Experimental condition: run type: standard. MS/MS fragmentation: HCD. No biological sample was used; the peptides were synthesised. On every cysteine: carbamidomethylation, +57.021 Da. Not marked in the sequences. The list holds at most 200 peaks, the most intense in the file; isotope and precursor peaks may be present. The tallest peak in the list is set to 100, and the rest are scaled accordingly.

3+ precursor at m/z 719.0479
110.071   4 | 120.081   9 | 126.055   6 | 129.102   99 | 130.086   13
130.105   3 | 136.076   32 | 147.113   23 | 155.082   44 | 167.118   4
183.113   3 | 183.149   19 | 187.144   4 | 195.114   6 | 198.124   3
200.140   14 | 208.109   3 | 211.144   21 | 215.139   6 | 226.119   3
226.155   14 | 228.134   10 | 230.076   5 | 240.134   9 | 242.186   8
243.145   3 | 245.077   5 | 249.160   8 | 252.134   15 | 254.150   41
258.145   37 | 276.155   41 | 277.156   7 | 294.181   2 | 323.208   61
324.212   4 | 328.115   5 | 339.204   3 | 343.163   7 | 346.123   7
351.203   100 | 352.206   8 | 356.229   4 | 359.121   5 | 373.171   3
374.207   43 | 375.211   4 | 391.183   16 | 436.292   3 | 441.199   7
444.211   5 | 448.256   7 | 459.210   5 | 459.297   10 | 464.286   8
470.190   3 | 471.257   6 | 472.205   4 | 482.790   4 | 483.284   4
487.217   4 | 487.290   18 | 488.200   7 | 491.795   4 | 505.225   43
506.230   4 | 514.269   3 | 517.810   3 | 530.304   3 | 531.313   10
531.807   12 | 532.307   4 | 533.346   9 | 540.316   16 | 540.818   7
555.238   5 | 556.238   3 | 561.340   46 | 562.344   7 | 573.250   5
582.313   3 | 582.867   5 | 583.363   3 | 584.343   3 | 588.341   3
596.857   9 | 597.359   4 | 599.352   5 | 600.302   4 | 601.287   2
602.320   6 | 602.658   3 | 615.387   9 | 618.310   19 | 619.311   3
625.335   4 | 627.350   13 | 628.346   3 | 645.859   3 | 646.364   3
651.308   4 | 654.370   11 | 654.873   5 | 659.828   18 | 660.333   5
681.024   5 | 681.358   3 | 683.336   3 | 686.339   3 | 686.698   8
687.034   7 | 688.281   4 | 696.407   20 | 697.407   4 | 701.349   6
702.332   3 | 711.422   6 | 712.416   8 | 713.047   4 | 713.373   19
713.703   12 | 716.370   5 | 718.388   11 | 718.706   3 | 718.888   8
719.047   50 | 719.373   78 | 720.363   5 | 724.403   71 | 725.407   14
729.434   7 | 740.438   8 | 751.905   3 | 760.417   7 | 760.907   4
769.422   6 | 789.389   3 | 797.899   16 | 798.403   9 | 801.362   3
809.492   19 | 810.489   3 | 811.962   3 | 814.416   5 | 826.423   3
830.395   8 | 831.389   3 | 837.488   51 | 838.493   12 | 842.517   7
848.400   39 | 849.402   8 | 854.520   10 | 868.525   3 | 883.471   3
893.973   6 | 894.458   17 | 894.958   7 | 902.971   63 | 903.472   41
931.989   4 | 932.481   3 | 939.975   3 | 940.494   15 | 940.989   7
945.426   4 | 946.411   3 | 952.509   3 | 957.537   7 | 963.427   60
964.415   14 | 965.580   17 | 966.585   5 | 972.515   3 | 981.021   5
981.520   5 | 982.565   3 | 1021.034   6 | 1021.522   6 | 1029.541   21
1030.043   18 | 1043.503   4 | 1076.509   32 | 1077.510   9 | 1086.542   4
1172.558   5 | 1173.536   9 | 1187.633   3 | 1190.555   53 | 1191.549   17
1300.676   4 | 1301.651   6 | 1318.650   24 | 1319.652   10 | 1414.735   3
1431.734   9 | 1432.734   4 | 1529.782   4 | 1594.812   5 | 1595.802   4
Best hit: PPGVPIYIKNLDETINDEK (confidence 99%)
Precursor mass error: +0.5 ppm
Bond coverage: 17 of 18
Neutral mass: 2154.122 Da
Interpreted peaks: 351.203 (b(4)), 129.102 (y(1)-H2O), 724.403 (b(7)), 902.971 (y(15)++), 323.208 (a(4)), 963.427 (y(8)), 1190.555 (y(10)), 837.488 (b(8)), 719.047 (parent+++), 561.340 (b(6)), 155.082 (internal PG), 505.225 (y(4)), 374.207 (internal PIY), 903.472 (y(15)++ 13C), 276.155 (y(2)), 254.150 (internal PGV), 848.400 (y(7)), 258.145 (y(2)-H2O), 136.076 (Y immonium), 1076.509 (y(9)), 1318.650 (y(11)), 147.113 (y(1)), 1029.541 (y(18)++), 211.144 (internal PI), 696.407 (a(7)), 183.149 (internal PI-CO), 618.310 (y(5)), 713.373 (parent-NH3+++), 809.492 (a(8)), 487.290 (internal PIYI), 1030.043 (y(18)++ 13C), 659.828 (y(11)++), 965.580 (b(9)), 1191.549 (y(10) 13C), 894.458 (y(15)-NH3++), 797.899 (y(13)++), 391.183 (y(3)), 540.316 (b(10)++), 252.134 (b(3)), 940.494 (b(17)++), 200.140 (internal NL-CO), 725.407 (b(7) 13C), 130.086 (y(1)-NH3), 627.350 (internal PGVPIY), 838.493 (b(8) 13C), 531.807 (b(10)-NH3++), 713.703 (parent-NH3+++ 13C), 654.370 (b(12)++), 1319.652 (y(11) 13C), 228.134 (internal NL), 531.313 (b(10)-H2O++), 798.403 (y(13)++ 13C), 533.346 (a(6)), 1077.510 (y(9) 13C), 1431.734 (y(12)), 615.387 (internal PIYIK), 596.857 (b(11)++), 1173.536 (y(10)-NH3), 242.186 (internal IK), 686.698 (y(18)+++), 464.286 (internal PGVPI), 830.395 (y(7)-H2O), 352.206 (b(4) 13C), 249.160 (internal IY-CO), 849.402 (y(7) 13C), 940.989 (b(17)++ 13C), 277.156 (internal IY), 687.034 (y(18)+++ 13C), 894.958 (y(15)-NH3++ 13C), 540.818 (b(10)++ 13C), 760.417 (b(14)-H2O++), 488.200 (y(4)-NH3), 343.163 (internal NLD), 448.256 (b(5)), 562.344 (b(6) 13C), 729.434 (internal PIYIKN), 346.123 (internal DET), 701.349 (y(6)-H2O), 1021.034 (y(18)-NH3++), 215.139 (internal TI), 769.422 (b(14)++), 195.114 (b(2)), 471.257 (internal KNLD), 893.973 (y(15)-H2O++), 359.121 (internal NDE), 981.520 (y(17)++ 13C), 654.873 (b(12)++ 13C), 230.076 (internal ND), 444.211 (internal TIND), 966.585 (b(9) 13C), 459.210 (internal LDET), 981.021 (y(17)++), 716.370 (y(12)++), 660.333 (y(11)++ 13C), 328.115 (internal DET-H2O), 245.077 (internal DE), 167.118 (a(2)), 1432.734 (y(12) 13C), 472.205 (internal NLDE), 506.230 (y(4) 13C), 187.144 (internal TI-CO), 597.359 (b(11)++ 13C), 324.212 (a(4) 13C), 375.211 (internal PIY 13C), 651.308 (y(11)-NH3++), 713.047 (parent-H2O+++), 600.302 (y(5)-H2O), 760.907 (b(14)-NH3++), 356.229 (internal IKN), 487.217 (y(4)-H2O), 532.307 (b(10)-NH3++ 13C), 697.407 (a(7) 13C), 373.171 (y(3)-H2O), 810.489 (a(8) 13C), 130.105 (y(1)-H2O 13C), 952.509 (y(16)++), 789.389 (y(13)-NH3++), 588.341 (b(11)-NH3++), 619.311 (y(5) 13C), 702.332 (y(6)-NH3), 243.145 (internal KN), 646.364 (b(12)-NH3++ 13C), 645.859 (b(12)-NH3++), 601.287 (y(5)-NH3)